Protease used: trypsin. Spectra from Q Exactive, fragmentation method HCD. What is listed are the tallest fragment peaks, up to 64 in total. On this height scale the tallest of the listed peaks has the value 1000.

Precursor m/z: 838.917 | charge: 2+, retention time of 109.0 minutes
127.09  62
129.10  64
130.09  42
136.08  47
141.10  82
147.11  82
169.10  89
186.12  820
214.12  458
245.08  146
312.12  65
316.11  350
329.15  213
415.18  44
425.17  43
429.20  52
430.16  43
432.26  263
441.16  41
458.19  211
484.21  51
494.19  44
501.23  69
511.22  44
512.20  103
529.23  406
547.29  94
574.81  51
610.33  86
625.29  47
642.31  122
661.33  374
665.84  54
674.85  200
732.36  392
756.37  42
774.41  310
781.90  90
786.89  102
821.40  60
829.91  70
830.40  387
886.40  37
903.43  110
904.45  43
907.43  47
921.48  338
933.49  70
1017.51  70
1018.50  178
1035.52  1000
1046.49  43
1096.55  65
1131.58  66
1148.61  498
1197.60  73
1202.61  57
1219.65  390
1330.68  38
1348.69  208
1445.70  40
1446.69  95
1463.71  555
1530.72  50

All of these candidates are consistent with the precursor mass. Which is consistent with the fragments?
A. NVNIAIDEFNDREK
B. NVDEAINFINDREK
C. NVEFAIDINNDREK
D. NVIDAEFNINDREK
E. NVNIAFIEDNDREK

The answer is B, NVDEAINFINDREK.

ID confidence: 0.99
Interpreted peaks:
147.11 → y1
432.26 → y3
547.29 → y4
661.33 → y5
774.41 → y6
921.48 → y7
1035.52 → y8
1148.61 → y9
574.81 → y9 2+
1219.65 → y10
610.33 → y10 2+
1348.69 → y11
674.85 → y11 2+
1463.71 → y12
732.36 → y12 2+
781.90 → y13 2+
214.12 → b2
329.15 → b3
458.19 → b4
529.23 → b5
642.31 → b6
903.43 → b8
1530.72 → b13
129.10 → y1-H2O
130.09 → y1-NH3
904.45 → y7-NH3
1017.51 → y8-H2O
1018.50 → y8-NH3
1131.58 → y9-NH3
1202.61 → y10-NH3
1330.68 → y11-H2O
665.84 → y11-H2O 2+
1445.70 → y12-H2O
1446.69 → y12-NH3
312.12 → b3-NH3
441.16 → b4-NH3
511.22 → b5-H2O
512.20 → b5-NH3
625.29 → b6-NH3
886.40 → b8-NH3
186.12 → a2
501.23 → a5
829.91 → prec-H2O 2+
830.40 → prec-NH3 2+
245.08 → int DE
316.11 → int DEA
415.18 → int VDEA
429.20 → int DEAI